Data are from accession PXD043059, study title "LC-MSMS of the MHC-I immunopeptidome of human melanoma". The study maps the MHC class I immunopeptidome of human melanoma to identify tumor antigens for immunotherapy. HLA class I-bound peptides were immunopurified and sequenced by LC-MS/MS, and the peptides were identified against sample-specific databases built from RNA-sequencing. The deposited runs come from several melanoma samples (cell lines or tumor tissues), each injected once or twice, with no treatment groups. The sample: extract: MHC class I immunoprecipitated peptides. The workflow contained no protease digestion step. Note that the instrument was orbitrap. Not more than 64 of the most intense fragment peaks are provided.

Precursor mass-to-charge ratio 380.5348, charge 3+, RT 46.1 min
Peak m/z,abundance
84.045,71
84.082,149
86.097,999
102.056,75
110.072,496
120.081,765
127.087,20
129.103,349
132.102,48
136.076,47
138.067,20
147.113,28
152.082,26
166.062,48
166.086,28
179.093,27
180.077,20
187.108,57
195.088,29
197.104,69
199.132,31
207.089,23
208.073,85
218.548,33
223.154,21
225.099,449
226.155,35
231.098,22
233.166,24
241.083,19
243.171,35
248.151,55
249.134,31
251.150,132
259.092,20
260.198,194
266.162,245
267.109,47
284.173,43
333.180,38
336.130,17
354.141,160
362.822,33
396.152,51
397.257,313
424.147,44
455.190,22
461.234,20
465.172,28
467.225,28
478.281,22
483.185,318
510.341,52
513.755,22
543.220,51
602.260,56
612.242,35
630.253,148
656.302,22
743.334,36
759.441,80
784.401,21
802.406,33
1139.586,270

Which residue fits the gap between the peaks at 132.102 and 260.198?
The gap equals 128.096 and corresponds to lysine (K), which has a residue mass of 128.095.

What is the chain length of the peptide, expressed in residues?
9 amino acid residues.

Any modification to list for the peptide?
No, nothing to report.

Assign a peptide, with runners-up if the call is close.
- SHEEFLHKL, probability 99%

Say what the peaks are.
84.045 [imm(E-H2O)], 84.082 [imm(K-NH3)], 86.097 [imm(L/I)], 102.056 [imm(E)], 110.072 [imm(H)], 120.081 [imm(F)], 132.102 [y1], 197.104 [a2], 199.132 [y3++], 207.089 [b2-H2O], 223.154 [int. LH-CO], 225.099 [b2], 231.098 [int. EE-CO], 241.083 [int. EE-H2O], 243.171 [y2-NH3], 251.150 [int. LH], 259.092 [int. EE], 260.198 [y2], 266.162 [int. HK], 267.109 [int. HE], 336.130 [b3-H2O], 354.141 [b3], 396.152 [int. HEE], 397.257 [y3], 455.190 [a4], 465.172 [b4-H2O], 483.185 [b4], 510.341 [y4], 543.220 [int. HEEF], 602.260 [a5], 612.242 [b5-H2O], 630.253 [b5], 743.334 [b6], 1139.586 [p]